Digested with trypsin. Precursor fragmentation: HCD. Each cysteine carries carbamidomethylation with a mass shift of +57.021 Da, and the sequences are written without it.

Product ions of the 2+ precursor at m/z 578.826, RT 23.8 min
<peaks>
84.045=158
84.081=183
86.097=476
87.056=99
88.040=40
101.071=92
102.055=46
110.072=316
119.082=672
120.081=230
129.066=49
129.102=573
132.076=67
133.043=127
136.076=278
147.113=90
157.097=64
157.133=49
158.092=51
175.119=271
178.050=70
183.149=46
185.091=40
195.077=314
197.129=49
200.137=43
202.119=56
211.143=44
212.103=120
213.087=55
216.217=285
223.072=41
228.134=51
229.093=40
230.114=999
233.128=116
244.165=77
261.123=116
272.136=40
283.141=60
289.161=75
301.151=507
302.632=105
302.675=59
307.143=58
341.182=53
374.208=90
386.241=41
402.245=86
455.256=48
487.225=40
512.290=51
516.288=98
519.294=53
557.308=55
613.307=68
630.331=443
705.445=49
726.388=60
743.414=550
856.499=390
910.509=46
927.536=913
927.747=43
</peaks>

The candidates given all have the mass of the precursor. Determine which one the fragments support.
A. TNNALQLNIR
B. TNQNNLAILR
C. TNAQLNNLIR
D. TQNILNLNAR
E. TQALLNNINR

E

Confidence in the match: very strong, 99%
Peak labels:
* 84.045 = immonium Q-NH3
* 86.097 = immonium L/I
* 87.056 = immonium N
* 101.071 = immonium Q
* 158.092 = y1-NH3
* 175.119 = y1
* 200.137 = internal LN-CO
* 202.119 = a2
* 212.103 = b2-H2O
* 213.087 = b2-NH3
* 228.134 = internal LN
* 229.093 = internal NN
* 230.114 = b2
* 272.136 = y2-NH3
* 283.141 = b3-H2O
* 289.161 = y2
* 301.151 = b3
* 402.245 = y3
* 516.288 = y4
* 613.307 = y5-NH3
* 630.331 = y5
* 726.388 = y6-NH3
* 743.414 = y6
* 856.499 = y7
* 910.509 = y8-NH3
* 927.536 = y8